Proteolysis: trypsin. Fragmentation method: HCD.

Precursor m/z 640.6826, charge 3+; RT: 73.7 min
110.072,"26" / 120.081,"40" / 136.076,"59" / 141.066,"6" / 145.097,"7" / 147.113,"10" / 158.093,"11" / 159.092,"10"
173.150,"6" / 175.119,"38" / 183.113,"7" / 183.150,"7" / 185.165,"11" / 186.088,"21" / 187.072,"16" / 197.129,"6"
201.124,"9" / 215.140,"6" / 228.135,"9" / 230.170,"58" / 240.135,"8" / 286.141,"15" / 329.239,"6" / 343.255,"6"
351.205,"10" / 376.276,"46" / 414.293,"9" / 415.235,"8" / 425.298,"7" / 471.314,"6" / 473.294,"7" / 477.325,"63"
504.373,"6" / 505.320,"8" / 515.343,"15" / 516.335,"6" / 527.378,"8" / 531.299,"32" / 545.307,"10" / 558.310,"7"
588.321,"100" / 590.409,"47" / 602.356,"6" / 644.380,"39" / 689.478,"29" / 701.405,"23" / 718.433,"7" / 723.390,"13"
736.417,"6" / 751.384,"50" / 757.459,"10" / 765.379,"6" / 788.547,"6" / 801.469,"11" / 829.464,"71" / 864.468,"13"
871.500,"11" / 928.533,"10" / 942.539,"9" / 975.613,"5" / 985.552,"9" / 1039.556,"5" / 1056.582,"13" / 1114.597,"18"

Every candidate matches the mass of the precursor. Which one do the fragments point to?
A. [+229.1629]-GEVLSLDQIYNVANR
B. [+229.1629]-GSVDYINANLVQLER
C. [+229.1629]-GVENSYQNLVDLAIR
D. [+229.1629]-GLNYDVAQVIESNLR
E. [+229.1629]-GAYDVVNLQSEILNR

B, i.e. [+229.1629]-GSVDYINANLVQLER. In terms of matched b and y ions, the counts are 1 for A, 11 for B, 1 for C, 1 for D and 2 for E.

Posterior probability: 99%
Labelled peaks: 136.076 = imm Y, 158.093 = y1-NH3, 175.119 = y1, 230.170 = tag ion, 473.294 = b3, 545.307 = y4, 588.321 = b4, 644.380 = y5, 723.390 = a5, 751.384 = b5, 757.459 = y6, 864.468 = b6, 871.500 = y7, 942.539 = y8, 1039.556 = y9-NH3, 1056.582 = y9